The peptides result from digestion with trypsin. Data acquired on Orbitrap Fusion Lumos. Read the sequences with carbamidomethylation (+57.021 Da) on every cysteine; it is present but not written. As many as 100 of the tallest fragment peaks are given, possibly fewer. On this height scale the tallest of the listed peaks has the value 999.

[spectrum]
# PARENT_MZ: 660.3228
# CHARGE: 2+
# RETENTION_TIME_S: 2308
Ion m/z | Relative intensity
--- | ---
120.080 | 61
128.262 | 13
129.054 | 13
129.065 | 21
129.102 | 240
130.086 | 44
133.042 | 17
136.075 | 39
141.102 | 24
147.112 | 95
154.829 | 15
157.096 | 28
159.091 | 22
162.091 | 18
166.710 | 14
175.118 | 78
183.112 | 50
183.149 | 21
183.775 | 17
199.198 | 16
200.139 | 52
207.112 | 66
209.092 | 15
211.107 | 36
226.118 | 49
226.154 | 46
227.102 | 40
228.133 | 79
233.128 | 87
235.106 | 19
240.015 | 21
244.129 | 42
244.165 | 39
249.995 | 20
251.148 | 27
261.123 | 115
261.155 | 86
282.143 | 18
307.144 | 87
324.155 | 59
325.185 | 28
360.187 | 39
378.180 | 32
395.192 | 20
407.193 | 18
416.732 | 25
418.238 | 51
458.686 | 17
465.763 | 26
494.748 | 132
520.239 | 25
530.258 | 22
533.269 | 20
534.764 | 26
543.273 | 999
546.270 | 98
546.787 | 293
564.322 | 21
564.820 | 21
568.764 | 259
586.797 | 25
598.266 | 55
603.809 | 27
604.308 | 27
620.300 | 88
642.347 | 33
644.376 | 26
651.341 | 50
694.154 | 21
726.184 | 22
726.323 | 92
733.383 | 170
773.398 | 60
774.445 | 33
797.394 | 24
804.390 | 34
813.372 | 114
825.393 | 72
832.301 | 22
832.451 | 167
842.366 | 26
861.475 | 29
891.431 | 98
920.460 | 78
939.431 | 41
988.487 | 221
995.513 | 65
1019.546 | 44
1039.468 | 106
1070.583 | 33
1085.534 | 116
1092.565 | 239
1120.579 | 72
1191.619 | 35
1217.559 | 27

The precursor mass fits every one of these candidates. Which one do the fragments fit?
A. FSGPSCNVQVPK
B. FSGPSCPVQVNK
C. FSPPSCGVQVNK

Answer: C
Matched b and y ions by option: 6 for A, 6 for B and 11 for C.

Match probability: 99%
Assignments: F immonium 120.080; y1-H2O+ 129.102; y1-NH3+ 130.086; C(cam) immonium 133.042; y1+ 147.112; a2+ 207.112; b2+ 235.106; y2-NH3+ 244.129; y2+ 261.155; internal-SPP 282.143; y9++ 494.748; y10-NH3++ 534.764; y10++ 543.273; y11++ 586.797; internal-PPSCGV 598.266; y6+ 644.376; y7+ 804.390; y8+ 891.431; y9+ 988.487; y10+ 1085.534
Probably mixed in: KATVFLNPAACK/2 at m/z 660.36, with b2+ 200.139; y2+ 307.144; y3+ 378.180; y5+ 546.270; y7+ 773.398; b7+ 774.445; y8+ 920.460; y10+ 1120.579; y11+ 1191.619